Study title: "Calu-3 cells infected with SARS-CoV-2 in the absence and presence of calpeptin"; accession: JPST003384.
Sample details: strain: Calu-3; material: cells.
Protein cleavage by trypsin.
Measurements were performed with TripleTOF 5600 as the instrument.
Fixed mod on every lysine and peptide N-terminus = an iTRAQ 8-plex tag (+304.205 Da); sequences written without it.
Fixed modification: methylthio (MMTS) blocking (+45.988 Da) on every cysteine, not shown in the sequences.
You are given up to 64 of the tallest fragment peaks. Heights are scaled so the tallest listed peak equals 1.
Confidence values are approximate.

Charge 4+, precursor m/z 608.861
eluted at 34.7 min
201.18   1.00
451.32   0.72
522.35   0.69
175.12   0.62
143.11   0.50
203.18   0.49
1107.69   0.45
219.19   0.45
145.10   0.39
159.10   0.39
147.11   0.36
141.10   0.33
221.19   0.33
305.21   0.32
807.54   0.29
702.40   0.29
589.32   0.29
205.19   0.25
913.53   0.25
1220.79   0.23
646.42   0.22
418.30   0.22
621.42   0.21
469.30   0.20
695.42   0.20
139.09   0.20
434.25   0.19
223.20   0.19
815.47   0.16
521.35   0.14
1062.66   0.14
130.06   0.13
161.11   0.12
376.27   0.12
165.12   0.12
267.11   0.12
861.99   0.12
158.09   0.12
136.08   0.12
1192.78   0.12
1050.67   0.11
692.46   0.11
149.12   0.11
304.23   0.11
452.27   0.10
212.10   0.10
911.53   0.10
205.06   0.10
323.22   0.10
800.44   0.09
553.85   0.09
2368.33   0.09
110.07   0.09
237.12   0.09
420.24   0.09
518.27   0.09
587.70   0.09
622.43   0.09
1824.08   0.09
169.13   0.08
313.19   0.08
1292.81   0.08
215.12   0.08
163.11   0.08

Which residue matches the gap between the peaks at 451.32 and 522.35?
Gap 71.03: alanine (A), residue mass 71.04.

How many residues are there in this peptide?
Its length is 16 residues.

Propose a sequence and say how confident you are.
KAEIGIAM[Oxidation]GSGTAVAK
ID confidence: very strong, 99%

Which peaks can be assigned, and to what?
m/z 451.32: y1
m/z 522.35: y2
m/z 1107.69: b5
m/z 305.21: intact tag
m/z 1220.79: b6
m/z 646.42: b7^2
m/z 621.42: y3
m/z 469.30: b3^2
m/z 861.99: b12-H2O^2
m/z 1192.78: a6
m/z 1050.67: b4
m/z 692.46: y4

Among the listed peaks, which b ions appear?
b3, b4, b5, b6 and b7.

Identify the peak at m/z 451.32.
Peak at m/z 451.32, assigned y1: the last residue (K), charge 1+.